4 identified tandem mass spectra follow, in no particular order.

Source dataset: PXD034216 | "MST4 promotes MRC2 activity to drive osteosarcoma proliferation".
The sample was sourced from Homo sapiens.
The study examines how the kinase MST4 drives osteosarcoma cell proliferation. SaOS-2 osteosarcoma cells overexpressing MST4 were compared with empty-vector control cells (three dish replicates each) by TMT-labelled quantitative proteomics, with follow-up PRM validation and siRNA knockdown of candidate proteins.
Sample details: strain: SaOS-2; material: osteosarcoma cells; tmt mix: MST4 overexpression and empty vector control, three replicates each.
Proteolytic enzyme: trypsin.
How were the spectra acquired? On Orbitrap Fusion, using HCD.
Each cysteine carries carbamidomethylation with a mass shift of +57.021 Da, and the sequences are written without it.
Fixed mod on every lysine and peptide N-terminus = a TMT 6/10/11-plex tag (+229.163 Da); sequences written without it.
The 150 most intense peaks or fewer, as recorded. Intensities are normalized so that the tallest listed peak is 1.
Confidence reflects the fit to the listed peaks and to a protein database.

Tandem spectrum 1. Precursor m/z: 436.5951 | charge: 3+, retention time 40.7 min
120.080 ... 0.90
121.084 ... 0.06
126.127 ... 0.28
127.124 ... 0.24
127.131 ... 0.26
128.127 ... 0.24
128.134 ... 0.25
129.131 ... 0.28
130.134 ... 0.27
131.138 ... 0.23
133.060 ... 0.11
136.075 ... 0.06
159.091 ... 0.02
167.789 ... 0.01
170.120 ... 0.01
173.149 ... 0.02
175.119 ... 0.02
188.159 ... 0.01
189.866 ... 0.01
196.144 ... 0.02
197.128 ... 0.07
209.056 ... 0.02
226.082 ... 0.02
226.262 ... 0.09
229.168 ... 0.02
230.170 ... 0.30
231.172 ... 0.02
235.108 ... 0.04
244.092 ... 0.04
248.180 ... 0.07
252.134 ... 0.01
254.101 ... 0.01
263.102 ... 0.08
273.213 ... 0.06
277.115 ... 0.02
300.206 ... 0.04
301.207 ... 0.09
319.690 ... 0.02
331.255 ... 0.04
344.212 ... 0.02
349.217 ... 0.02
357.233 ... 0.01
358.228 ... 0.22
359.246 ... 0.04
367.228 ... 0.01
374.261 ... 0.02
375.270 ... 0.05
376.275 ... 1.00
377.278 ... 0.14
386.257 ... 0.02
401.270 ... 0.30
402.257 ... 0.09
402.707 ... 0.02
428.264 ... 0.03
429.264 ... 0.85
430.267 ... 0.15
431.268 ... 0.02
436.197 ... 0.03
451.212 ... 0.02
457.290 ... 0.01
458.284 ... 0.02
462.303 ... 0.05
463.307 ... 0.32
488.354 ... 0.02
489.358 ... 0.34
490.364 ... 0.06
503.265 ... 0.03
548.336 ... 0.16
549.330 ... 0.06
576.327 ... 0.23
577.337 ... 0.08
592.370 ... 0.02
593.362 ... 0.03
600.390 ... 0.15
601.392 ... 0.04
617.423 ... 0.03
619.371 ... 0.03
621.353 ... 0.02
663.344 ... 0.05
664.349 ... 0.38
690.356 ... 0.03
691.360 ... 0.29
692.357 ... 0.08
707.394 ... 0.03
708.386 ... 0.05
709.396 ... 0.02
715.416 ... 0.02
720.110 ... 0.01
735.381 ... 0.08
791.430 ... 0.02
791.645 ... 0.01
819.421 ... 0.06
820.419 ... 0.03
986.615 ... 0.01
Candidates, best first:
- AGAFDQLK 99%
Elemental formula: C54[13C]8H100N12[15N]2O16
Calculated mass: 1306.7651 Da
Explained intensity: 76%
Protein's organism: Homo sapiens
Measured neutral mass: 1306.763 Da
Ion assignments:
| m/z | ion |
|---|---|
| 376.28 | y1 |
| 489.36 | y2 |
| 617.42 | y3 |
| 301.21 | b1 |
| 358.23 | b2 |
| 429.26 | b3 |
| 576.33 | b4 |
| 691.36 | b5 |
| 819.42 | b6 |
| 359.25 | y1-NH3 |
| 600.39 | y3-NH3 |
| 715.42 | y4-NH3 |
| 273.21 | a1 |
| 401.27 | a3 |
| 548.34 | a4 |
| 235.11 | internal FD-CO |
| 244.09 | internal DQ |
| 263.10 | internal FD |
| 120.08 | imm(F) |
| 230.17 | whole tag |
| 126.13 | reporter |
| 127.12 | reporter |
| 127.13 | reporter |
| 128.13 | reporter |
| 128.13 | reporter |
| 129.13 | reporter |
| 130.13 | reporter |
| 131.14 | reporter |
| 121.08 | imm(F) 13C |
| 231.17 | whole tag 13C |
| 377.28 | y1 13C |
| 430.27 | b3 13C |
| 431.27 | b3 13C2 |
| 490.36 | y2 13C |
| 601.39 | y3-NH3 13C |
| 692.36 | b5 13C |
| 820.42 | b6 13C |

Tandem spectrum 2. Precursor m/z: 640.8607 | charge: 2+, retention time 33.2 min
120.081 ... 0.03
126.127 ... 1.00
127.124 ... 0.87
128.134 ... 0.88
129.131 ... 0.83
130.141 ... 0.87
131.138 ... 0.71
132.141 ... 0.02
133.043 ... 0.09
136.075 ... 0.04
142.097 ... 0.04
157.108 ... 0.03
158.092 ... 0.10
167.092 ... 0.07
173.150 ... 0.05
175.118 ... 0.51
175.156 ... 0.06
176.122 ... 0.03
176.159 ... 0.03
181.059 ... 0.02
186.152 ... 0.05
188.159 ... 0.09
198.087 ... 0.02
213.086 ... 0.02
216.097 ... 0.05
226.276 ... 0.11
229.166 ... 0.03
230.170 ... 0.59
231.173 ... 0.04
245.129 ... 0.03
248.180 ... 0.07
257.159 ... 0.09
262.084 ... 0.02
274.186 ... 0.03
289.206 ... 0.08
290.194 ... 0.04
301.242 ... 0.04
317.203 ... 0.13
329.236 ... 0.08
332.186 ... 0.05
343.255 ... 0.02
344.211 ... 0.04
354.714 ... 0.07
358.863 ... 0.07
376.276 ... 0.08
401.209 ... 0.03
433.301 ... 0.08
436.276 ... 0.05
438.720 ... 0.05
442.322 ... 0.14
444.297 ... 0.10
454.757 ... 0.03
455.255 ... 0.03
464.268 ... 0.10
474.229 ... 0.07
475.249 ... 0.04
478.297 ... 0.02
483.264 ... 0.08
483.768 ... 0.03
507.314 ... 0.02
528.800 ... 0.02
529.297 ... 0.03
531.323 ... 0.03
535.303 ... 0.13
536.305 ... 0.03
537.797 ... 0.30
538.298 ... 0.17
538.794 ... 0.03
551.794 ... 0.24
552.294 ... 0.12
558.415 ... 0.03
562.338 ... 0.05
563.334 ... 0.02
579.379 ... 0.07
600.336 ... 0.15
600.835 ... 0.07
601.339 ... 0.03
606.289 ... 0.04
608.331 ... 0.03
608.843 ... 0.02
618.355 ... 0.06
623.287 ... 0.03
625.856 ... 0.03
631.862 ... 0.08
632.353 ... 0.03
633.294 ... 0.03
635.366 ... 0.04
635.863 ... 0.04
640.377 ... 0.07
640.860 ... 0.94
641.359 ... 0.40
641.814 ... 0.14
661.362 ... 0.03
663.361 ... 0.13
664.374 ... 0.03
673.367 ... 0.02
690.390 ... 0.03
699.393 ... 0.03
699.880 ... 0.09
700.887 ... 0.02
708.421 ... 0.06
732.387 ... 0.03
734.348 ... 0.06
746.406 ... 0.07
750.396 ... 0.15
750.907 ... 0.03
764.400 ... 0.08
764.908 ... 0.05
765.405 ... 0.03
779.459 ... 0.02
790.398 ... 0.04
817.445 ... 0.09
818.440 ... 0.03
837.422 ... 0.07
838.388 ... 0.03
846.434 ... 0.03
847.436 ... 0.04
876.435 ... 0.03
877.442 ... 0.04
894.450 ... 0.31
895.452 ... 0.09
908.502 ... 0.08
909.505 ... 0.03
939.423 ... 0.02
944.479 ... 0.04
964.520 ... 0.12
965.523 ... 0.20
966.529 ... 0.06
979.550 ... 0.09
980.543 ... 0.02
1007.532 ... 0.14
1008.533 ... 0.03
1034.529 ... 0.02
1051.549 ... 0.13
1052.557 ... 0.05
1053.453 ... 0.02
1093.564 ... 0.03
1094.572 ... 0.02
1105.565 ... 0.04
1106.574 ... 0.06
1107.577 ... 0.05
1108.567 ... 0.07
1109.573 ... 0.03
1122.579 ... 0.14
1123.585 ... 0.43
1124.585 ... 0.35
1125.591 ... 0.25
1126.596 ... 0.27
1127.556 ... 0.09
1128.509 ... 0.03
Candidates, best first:
- SFAQSSGLVR 99%
Elemental formula: C53[13C]4H94N15[15N]O17
Calculated mass: 1279.7087 Da
Explained intensity: 60%
Protein's organism: Homo sapiens
Measured neutral mass: 1279.707 Da
Ion assignments:
| m/z | ion |
|---|---|
| 175.12 | y1 |
| 274.19 | y2 |
| 444.30 | y4 |
| 531.32 | y5 |
| 618.36 | y6 |
| 746.41 | y7 |
| 817.45 | y8 |
| 964.52 | y9 |
| 317.20 | b1 |
| 464.27 | b2 |
| 535.30 | b3 |
| 663.36 | b4 |
| 750.40 | b5 |
| 837.42 | b6 |
| 894.45 | b7 |
| 1007.53 | b8 |
| 157.11 | y1-H2O |
| 158.09 | y1-NH3 |
| 257.16 | y2-NH3 |
| 600.34 | y6-H2O |
| 732.39 | b5-H2O |
| 876.44 | b7-H2O |
| 289.21 | a1 |
| 436.28 | a2 |
| 507.31 | a3 |
| 635.37 | a4 |
| 631.86 | p-H2O²⁺ |
| 632.35 | p-NH3²⁺ |
| 640.86 | p²⁺ |
| 120.08 | imm(F) |
| 230.17 | whole tag |
| 126.13 | reporter |
| 127.12 | reporter |
| 128.13 | reporter |
| 129.13 | reporter |
| 130.14 | reporter |
| 131.14 | reporter |
| 132.14 | reporter 13C |
| 176.12 | y1 13C |
| 231.17 | whole tag 13C |
| 536.31 | b3 13C |
| 601.34 | y6-H2O 13C |
| 641.36 | p²⁺ 13C |
| 877.44 | b7-H2O 13C |
| 895.45 | b7 13C |
| 1008.53 | b8 13C |

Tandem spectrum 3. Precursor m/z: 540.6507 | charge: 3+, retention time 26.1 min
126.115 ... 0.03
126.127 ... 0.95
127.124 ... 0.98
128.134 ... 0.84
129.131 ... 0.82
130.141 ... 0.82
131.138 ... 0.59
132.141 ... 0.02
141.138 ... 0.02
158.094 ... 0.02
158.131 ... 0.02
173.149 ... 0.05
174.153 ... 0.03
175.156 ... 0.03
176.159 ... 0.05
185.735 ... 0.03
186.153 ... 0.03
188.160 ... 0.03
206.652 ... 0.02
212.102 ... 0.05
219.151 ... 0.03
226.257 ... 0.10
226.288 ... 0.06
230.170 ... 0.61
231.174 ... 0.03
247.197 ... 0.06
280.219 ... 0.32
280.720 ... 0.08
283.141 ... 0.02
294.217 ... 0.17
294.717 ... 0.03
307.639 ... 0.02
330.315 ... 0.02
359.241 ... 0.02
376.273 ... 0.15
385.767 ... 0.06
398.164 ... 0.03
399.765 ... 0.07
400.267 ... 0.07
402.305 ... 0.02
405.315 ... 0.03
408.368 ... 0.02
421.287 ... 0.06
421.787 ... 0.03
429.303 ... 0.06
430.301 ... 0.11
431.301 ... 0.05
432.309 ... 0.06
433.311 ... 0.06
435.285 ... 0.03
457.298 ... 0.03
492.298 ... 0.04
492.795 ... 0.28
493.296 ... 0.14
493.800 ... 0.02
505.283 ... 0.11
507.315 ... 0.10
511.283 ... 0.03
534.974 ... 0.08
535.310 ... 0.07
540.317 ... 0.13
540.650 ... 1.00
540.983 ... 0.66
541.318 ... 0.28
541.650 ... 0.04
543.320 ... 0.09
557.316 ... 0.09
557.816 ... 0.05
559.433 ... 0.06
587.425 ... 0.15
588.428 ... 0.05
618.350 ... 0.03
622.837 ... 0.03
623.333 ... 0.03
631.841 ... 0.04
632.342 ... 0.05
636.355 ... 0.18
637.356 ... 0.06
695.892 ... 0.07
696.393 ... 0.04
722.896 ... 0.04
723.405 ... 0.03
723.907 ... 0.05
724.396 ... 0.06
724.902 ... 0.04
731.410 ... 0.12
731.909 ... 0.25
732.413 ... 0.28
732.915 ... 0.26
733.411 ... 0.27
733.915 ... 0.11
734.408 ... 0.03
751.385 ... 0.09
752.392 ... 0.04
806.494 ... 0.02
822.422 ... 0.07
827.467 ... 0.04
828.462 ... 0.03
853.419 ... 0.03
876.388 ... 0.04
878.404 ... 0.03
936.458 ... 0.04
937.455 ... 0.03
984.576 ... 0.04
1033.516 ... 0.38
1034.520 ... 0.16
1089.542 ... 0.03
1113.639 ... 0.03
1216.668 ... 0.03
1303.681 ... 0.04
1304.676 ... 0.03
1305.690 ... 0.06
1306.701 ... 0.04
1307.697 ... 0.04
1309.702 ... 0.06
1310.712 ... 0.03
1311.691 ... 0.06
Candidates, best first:
- KPNADEMK 99%
Elemental formula: C62[13C]12H125N14[15N]3O20S
Calculated mass: 1618.9321 Da
Explained intensity: 70%
Protein's organism: Homo sapiens
Measured neutral mass: 1618.930 Da
Ion assignments:
| m/z | ion |
|---|---|
| 376.27 | y1 |
| 507.32 | y2 |
| 636.36 | y3 |
| 751.39 | y4 |
| 822.42 | y5 |
| 936.46 | y6 |
| 1033.52 | y7 |
| 587.43 | b1 |
| 294.22 | b1²⁺ |
| 399.77 | b3²⁺ |
| 435.29 | b4²⁺ |
| 984.58 | b5 |
| 492.80 | b5²⁺ |
| 1113.64 | b6 |
| 557.32 | b6²⁺ |
| 622.84 | b7²⁺ |
| 618.35 | y3-H2O |
| 559.43 | a1 |
| 534.97 | p-NH3³⁺ |
| 540.65 | p³⁺ |
| 283.14 | internal PNA |
| 398.16 | internal PNAD |
| 230.17 | whole tag |
| 126.12 | reporter |
| 126.13 | reporter |
| 127.12 | reporter |
| 128.13 | reporter |
| 129.13 | reporter |
| 130.14 | reporter |
| 131.14 | reporter |
| 132.14 | reporter 13C |
| 231.17 | whole tag 13C |
| 294.72 | b1²⁺ 13C |
| 400.27 | b3²⁺ 13C |
| 493.30 | b5²⁺ 13C |
| 493.80 | b5²⁺ 13C2 |
| 535.31 | p-NH3³⁺ 13C |
| 540.98 | p³⁺ 13C |
| 541.32 | p³⁺ 13C2 |
| 541.65 | p³⁺ 13C3 |
| 557.82 | b6²⁺ 13C |
| 588.43 | b1 13C |
| 623.33 | b7²⁺ 13C |
| 637.36 | y3 13C |
| 752.39 | y4 13C |
| 937.46 | y6 13C |
| 1034.52 | y7 13C |

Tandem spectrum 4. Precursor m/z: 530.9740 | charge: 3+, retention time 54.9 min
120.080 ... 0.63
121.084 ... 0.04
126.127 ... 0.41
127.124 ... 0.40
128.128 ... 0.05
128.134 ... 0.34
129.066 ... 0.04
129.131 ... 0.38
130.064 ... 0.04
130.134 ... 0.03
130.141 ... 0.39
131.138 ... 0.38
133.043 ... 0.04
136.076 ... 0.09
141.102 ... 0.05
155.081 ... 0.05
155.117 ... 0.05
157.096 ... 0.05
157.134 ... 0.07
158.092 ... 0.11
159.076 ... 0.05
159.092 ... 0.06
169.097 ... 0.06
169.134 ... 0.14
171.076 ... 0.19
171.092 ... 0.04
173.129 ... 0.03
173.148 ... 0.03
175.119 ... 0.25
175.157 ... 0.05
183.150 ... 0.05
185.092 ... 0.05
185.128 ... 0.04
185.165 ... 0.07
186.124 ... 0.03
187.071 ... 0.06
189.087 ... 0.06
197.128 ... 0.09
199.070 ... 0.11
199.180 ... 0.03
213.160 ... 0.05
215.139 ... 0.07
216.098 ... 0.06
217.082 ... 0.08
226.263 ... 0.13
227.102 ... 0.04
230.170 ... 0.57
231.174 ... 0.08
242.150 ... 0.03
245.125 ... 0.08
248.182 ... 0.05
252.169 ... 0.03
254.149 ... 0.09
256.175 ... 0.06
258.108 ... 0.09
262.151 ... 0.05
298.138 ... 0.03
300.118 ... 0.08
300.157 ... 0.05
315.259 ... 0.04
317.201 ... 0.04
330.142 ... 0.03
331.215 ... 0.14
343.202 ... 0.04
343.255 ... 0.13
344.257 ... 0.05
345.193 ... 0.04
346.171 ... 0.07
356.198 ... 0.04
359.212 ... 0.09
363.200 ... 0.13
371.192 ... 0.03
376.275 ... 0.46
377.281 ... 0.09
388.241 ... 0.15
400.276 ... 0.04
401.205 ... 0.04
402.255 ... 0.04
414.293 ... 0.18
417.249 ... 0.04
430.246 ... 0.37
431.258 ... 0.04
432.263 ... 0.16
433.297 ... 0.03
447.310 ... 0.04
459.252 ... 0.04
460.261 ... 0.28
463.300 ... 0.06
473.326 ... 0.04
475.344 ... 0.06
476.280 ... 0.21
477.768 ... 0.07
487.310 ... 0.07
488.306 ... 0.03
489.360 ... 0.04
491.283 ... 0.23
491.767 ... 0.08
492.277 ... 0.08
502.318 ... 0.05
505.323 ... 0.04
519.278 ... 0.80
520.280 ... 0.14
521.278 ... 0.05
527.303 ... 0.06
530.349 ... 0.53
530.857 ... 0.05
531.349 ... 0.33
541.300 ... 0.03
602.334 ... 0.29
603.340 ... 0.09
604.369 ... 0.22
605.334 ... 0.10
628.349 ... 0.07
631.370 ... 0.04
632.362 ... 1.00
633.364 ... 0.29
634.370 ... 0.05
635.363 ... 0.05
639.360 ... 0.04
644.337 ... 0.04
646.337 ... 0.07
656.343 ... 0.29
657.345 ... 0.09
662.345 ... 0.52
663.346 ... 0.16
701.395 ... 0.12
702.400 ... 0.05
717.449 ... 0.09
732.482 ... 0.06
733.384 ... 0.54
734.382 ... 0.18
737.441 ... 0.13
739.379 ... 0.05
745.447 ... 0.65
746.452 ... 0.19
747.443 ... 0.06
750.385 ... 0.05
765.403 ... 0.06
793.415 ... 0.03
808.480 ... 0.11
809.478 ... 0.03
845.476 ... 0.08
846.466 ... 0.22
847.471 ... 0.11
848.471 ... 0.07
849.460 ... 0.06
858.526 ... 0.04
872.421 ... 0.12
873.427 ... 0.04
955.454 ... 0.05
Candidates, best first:
- TGMILLAGEITSR 99%
Elemental formula: C66[13C]4H124N17[15N]O21S
Calculated mass: 1589.9014 Da
Explained intensity: 58%
Protein's organism: Homo sapiens
Measured neutral mass: 1589.900 Da
Ion assignments:
| m/z | ion |
|---|---|
| 175.12 | y1 |
| 262.15 | y2 |
| 363.20 | y3 |
| 476.28 | y4 |
| 605.33 | y5 |
| 662.35 | y6 |
| 733.38 | y7 |
| 846.47 | y8 |
| 602.33 | y11²⁺ |
| 331.22 | b1 |
| 388.24 | b2 |
| 519.28 | b3 |
| 632.36 | b4 |
| 745.45 | b5 |
| 858.53 | b6 |
| 158.09 | y1-NH3 |
| 245.13 | y2-NH3 |
| 345.19 | y3-H2O |
| 346.17 | y3-NH3 |
| 459.25 | y4-NH3 |
| 644.34 | y6-H2O |
| 491.28 | a3 |
| 604.37 | a4 |
| 717.45 | a5 |
| 129.07 | internal AG |
| 157.13 | internal LA-CO |
| 159.08 | internal GE-CO |
| 171.08 | internal TS-H2O |
| 185.13 | internal LA |
| 187.07 | internal GE |
| 189.09 | internal TS |
| 197.13 | internal IT-H2O |
| 215.14 | internal IT |
| 242.15 | internal LAG |
| 258.11 | internal AGE |
| 300.16 | internal GEI |
| 371.19 | internal LAGE |
| 401.21 | internal GEIT |
| 230.17 | whole tag |
| 126.13 | reporter |
| 127.12 | reporter |
| 128.13 | reporter |
| 128.13 | reporter |
| 129.13 | reporter |
| 130.13 | reporter |
| 130.14 | reporter |
| 131.14 | reporter |
| 231.17 | whole tag 13C |
| 520.28 | b3 13C |
| 521.28 | b3 13C2 |
| 633.36 | b4 13C |
| 634.37 | b4 13C2 |
| 663.35 | y6 13C |
| 734.38 | y7 13C |
| 746.45 | b5 13C |
| 847.47 | y8 13C |
| 848.47 | y8 13C2 |